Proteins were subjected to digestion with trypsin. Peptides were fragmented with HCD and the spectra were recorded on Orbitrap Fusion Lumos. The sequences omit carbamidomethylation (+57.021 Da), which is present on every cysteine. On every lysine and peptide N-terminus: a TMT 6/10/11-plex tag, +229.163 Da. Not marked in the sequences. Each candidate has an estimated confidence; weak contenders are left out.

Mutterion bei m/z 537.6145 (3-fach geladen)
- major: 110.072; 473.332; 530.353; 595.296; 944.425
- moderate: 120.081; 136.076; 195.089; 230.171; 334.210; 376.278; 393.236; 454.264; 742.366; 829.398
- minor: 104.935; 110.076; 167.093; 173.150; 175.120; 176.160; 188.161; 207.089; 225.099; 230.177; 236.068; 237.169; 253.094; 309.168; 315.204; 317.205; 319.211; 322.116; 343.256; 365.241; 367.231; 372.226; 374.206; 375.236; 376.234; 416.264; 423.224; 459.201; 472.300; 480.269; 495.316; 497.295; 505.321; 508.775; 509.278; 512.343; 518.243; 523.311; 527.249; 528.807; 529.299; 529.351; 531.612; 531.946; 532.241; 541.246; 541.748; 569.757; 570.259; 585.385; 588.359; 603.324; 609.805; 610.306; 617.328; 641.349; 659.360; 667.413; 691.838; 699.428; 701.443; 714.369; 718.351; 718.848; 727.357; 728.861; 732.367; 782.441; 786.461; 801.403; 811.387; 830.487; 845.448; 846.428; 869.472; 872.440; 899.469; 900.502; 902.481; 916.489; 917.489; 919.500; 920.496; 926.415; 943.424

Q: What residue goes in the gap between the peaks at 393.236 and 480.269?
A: A difference of 87.033 is observed; it matches serine (S), residue mass 87.032.

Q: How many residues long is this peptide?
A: Number of residues: 10.

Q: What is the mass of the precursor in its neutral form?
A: That works out to 1609.822 Da: (m/z − 1.00728) × 3.

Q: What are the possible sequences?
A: YSDFSDHGPK [near certain, 99%]

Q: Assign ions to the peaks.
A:
944.425 → b6
530.353 → y3
110.072 → H immonium
595.296 → b3
473.332 → y2
230.171 → whole tag
376.278 → y1
742.366 → b4
120.081 → F immonium
334.210 → y4^2+
136.076 → Y immonium
829.398 → b5
393.236 → b1
195.089 → int. HG
667.413 → y4
541.748 → b7^2+ isotope
480.269 → b2
225.099 → int. DH-CO
926.415 → b6-H2O
253.094 → int. DH
541.246 → b7^2+
811.387 → b5-H2O
801.403 → a5
365.241 → a1
512.343 → y3-H2O
570.259 → b8^2+ isotope
167.093 → int. HG-CO
714.369 → a4
532.241 → b7-H2O^2+
237.169 → y2^2+
509.278 → y7^2+ isotope
569.757 → b8^2+
508.775 → y7^2+
610.306 → y9^2+ isotope
782.441 → y5
869.472 → y6
609.805 → y9^2+
531.612 → precursor-H2O^3+

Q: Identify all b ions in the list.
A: b1, b2, b3, b4, b5, b6, b7 and b8.